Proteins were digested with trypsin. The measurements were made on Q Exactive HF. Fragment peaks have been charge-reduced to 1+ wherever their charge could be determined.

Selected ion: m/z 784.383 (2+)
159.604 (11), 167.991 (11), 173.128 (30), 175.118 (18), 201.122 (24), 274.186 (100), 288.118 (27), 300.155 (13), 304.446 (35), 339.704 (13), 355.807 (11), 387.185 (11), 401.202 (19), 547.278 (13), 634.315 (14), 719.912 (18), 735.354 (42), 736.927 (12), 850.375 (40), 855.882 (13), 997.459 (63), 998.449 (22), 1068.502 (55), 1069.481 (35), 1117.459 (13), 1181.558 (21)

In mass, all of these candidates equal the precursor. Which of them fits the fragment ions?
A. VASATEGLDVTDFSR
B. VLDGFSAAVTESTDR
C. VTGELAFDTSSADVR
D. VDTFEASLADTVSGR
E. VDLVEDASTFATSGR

Result: C, VTGELAFDTSSADVR.

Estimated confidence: 0.99
Peak assignments: 175.118: y1 | 274.186: y2 | 547.278: y5 | 634.315: y6 | 735.354: y7 | 850.375: y8 | 997.459: y9 | 1068.502: y10 | 1181.558: y11 | 201.122: b2 | 387.185: b4 | 173.128: a2 | 288.118: int(TGE) | 300.155: int(GEL) | 401.202: int(TGEL)